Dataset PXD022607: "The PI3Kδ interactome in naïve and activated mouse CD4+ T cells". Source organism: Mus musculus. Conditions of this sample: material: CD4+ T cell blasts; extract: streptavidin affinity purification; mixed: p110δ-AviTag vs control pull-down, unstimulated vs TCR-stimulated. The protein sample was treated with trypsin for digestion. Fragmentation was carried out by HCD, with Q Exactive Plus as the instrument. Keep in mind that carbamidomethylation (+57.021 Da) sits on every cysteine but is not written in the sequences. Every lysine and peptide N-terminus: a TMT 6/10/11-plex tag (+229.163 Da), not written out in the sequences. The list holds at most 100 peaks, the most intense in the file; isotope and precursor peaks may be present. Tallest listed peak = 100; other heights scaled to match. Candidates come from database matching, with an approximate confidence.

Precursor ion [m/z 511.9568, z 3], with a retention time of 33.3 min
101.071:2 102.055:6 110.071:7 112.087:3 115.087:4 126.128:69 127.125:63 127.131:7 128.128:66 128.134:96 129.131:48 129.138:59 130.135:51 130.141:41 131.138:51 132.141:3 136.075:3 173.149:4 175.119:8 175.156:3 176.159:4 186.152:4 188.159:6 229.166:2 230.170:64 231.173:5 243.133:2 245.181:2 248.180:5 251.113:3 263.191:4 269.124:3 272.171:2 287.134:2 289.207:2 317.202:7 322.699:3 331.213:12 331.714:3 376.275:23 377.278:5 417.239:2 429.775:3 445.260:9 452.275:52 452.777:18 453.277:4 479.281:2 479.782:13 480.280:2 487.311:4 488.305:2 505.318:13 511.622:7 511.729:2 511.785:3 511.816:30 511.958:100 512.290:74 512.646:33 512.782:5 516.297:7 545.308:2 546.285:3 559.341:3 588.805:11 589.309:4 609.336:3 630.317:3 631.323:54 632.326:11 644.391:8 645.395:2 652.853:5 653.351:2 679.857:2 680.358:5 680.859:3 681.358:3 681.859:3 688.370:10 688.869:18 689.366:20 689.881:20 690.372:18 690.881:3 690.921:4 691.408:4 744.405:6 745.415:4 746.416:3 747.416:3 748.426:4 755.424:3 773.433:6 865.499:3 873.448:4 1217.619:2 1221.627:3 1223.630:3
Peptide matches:
  SQADIEREK (confidence 0.99)
Modified residues: only the fixed ones
Chemical formula: C59[13C]8H114N16[15N]2O22
Calculated mass: 1532.8564 Da
Share of listed intensity explained: 76%
Cleavages seen: 8 of 8
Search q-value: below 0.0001
Residues the ladder does not order: none
Annotated peaks:
* 101.071 = Q immonium
* 102.055 = E immonium
* 112.087 = R-NH3 immonium
* 126.128 = reporter ion
* 127.125 = reporter ion
* 127.131 = reporter ion
* 128.128 = reporter ion
* 128.134 = reporter ion
* 129.131 = reporter ion
* 129.138 = reporter ion
* 130.135 = reporter ion
* 130.141 = reporter ion
* 131.138 = reporter ion
* 132.141 = reporter ion 13C
* 230.170 = intact tag
* 231.173 = intact tag 13C
* 289.207 = a1
* 317.202 = b1
* 322.699 = y3-NH3^2
* 331.213 = y3^2
* 331.714 = y3^2 13C
* 376.275 = y1
* 377.278 = y1 13C
* 445.260 = b2
* 452.275 = y5^2
* 452.777 = y5^2 13C
* 453.277 = y5^2 13C2
* 487.311 = y2-H2O
* 488.305 = a3
* 505.318 = y2
* 511.958 = prec^3
* 512.290 = prec^3 13C
* 516.297 = b3
* 545.308 = y7^2
* 609.336 = y8^2
* 631.323 = b4
* 632.326 = b4 13C
* 644.391 = y3-NH3
* 645.395 = y3-NH3 13C
* 744.405 = b5
* 745.415 = b5 13C
* 746.416 = b5 13C2
* 773.433 = y4-NH3
* 873.448 = b6